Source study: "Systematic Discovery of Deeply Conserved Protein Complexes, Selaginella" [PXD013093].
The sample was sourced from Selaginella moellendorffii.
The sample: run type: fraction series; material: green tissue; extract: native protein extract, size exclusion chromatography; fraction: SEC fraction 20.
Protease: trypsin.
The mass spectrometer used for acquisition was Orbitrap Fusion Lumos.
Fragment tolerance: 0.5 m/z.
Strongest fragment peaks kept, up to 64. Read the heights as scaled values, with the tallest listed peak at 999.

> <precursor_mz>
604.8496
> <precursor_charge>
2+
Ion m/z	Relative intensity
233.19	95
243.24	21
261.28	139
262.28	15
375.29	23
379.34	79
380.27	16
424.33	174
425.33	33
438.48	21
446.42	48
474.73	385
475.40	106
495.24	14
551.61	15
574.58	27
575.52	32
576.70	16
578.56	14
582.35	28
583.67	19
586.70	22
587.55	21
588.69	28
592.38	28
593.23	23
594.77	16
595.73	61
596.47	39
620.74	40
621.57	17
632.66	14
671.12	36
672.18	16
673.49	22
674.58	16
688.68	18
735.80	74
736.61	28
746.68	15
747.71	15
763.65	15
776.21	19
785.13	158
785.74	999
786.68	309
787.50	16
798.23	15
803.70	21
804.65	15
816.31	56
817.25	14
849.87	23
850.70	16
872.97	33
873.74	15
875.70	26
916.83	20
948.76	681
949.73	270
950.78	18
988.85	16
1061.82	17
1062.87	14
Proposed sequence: FLYPLEVSIK (0.99)
Modifications: none
Monoisotopic mass: 1207.6853 Da
Share of listed intensity explained: 63%
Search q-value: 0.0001
Protein: formate--tetrahydrofolate ligase (SELMODRAFT_437826, D8QR88)
Position in protein: 531-540
Protein's organism: Selaginella moellendorffii
Neutral mass: 1207.685 Da
Order not fixed by the main ion series: F1-L2, P4-L5, V7-K10
Fragment matches: 446.42 (y4), 575.52 (y5), 785.74 (y7), 948.76 (y8), 474.73 (y8 2+), 261.28 (b2), 424.33 (b3), 233.19 (a2), 425.33 (b3 M+1), 576.70 (y5 M+1), 786.68 (y7 M+1)